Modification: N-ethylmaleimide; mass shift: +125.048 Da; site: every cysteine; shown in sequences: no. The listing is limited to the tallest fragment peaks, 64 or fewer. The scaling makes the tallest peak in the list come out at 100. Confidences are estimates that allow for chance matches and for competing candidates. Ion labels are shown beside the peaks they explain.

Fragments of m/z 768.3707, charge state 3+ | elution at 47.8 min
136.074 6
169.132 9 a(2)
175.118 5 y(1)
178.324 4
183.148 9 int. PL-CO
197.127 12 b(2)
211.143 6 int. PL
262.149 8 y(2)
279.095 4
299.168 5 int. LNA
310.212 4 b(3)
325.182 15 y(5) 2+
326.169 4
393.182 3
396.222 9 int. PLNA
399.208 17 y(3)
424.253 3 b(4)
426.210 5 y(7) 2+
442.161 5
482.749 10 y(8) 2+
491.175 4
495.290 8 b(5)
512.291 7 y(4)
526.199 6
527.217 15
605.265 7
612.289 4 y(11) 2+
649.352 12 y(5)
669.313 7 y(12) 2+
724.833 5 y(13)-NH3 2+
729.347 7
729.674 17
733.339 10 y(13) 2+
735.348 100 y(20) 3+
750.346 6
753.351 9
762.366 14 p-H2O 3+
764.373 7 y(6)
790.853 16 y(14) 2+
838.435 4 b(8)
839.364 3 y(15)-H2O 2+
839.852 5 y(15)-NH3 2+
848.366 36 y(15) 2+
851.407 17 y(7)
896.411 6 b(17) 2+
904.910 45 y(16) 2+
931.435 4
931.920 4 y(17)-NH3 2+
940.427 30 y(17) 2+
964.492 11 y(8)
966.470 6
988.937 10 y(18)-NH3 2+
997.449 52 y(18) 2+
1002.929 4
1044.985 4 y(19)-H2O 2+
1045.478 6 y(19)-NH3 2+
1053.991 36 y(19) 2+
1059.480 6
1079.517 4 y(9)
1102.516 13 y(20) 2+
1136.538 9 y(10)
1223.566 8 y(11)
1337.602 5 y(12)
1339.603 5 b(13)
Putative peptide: VPLNALDDQNSGDLSDHIHSR, very high
PTMs: none
Chemical formula: C95H151N31O36
Theoretical neutral mass: 2302.0938 Da
Explained intensity: 84%
Cleavages seen: 20 of 20
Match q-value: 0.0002
Residues whose order the peaks leave open: none

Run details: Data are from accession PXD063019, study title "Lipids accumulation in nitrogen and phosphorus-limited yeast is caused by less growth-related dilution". The study's record names Yarrowia lipolytica and Rhodotorula toruloides. Recorded for this sample: strain: IFO0880; material: cells; method: label-free data-dependent acquisition, Orbitrap Fusion Lumos. enzyme=trypsin. Fragmentation | HCD.